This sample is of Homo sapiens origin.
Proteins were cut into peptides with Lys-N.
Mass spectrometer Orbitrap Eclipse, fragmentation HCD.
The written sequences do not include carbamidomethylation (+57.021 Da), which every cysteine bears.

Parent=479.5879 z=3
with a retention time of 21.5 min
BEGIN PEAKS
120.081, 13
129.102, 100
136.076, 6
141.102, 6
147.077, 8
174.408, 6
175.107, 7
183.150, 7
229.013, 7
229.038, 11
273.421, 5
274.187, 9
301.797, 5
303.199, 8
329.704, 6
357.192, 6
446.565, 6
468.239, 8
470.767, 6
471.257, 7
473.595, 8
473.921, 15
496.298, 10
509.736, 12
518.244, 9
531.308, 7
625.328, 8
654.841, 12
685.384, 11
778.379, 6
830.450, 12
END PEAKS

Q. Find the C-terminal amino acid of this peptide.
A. Valine, i.e. V.

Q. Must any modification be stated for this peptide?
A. Nope.

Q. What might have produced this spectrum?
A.
1) KYRDGASQEVKGV (very strong, 99%)

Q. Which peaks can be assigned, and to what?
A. y2 175.107 | y3 303.199 | y5 531.308 | b7 778.379 | b9^2+ 518.244 | b9-17^2+ 509.736 | imm. Y 136.076

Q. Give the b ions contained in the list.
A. b7 and b9.

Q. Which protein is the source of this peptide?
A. CRACD-like protein (CRACDL, Q6NV74), residues 694 to 706.